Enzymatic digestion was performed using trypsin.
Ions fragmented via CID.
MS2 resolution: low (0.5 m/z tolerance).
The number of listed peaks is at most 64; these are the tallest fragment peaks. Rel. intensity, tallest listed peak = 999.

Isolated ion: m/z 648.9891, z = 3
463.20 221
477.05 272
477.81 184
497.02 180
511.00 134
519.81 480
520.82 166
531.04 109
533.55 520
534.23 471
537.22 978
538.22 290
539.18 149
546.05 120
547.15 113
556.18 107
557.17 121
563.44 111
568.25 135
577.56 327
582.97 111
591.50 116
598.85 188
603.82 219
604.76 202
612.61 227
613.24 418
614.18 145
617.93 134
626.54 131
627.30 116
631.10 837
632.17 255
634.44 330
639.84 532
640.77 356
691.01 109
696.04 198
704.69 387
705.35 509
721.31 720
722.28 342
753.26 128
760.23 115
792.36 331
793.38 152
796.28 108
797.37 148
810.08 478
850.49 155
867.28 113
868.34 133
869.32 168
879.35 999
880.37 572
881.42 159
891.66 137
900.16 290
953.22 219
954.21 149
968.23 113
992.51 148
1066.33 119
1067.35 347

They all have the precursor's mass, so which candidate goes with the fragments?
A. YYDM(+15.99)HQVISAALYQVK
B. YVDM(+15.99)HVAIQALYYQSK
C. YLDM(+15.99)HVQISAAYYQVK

A, that is, YYDM(+15.99)HQVISAALYQVK. b and y ions matched: 18 for A, 5 for B and 6 for C.

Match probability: 99%
Matched peaks:
- 497.02: y9²⁺
- 533.55: b8²⁺
- 537.22: y4
- 538.22: y4 13C
- 577.56: b9²⁺
- 613.24: b10²⁺
- 704.69: b12²⁺
- 721.31: y6
- 722.28: y6 13C
- 792.36: y7
- 793.38: y7 13C
- 810.08: y14²⁺
- 850.49: b14²⁺
- 879.35: y8
- 880.37: y8 13C
- 891.66: y15²⁺
- 900.16: b15²⁺
- 953.22: b7
- 954.21: b7 13C
- 992.51: y9
- 1066.33: b8